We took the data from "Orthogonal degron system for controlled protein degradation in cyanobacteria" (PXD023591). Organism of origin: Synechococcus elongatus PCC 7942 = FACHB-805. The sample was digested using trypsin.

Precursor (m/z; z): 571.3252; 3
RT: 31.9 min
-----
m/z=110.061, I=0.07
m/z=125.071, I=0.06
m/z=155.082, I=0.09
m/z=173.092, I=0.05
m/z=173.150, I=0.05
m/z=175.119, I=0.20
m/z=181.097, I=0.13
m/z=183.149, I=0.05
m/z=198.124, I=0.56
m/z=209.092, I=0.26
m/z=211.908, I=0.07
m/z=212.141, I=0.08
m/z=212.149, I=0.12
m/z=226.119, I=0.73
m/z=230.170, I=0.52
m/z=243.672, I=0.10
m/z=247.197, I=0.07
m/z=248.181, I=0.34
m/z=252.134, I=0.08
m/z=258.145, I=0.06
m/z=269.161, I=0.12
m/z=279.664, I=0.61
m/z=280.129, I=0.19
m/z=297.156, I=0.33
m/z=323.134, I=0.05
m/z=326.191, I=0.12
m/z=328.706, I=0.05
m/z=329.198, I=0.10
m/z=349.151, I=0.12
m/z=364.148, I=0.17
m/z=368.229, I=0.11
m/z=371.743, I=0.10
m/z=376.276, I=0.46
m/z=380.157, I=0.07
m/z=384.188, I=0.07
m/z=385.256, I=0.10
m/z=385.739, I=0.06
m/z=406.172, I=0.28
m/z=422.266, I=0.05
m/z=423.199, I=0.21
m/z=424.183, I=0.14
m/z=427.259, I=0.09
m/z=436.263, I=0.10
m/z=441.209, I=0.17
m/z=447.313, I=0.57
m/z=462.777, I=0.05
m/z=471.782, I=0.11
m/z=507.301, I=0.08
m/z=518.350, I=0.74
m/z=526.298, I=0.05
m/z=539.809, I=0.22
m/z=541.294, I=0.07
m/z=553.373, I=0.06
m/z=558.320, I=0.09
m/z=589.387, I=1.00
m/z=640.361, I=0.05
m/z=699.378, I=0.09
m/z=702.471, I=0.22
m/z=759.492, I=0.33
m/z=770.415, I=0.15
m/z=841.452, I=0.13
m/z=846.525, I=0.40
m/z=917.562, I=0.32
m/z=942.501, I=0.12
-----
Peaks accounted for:
175.119: y1
385.256: y3
699.378: y6
770.415: y7
841.452: y8
942.501: y9
558.320: b3
279.664: b3++
329.198: b4++
385.739: b5++
436.263: b6++
471.782: b7++
507.301: b8++
368.229: y3-NH3
541.294: b3-NH3
640.361: b4-NH3
427.259: b6-H2O++
462.777: b7-H2O++
230.170: intact tag
Top candidate: [+229.1629]-RGDVITAAEGQPIR
Probability correct: 99%
Mods: a TMT 6/10/11-plex tag on the N-terminus; Chemical formula: C70[13C]4H127N22[15N]O23; Calculated mass: 1710.9580 Da; Precursor error: -2.5 ppm; Backbone bonds with an ion: 8 of 13; From protein: PDZ/DHR/GLGF (Synpcc7942_1101, Q31P88); Species: Synechococcus elongatus; Observed mass: 1710.954 Da; Residues the ladder does not order: R1-D3, E9-Q11, P12-I13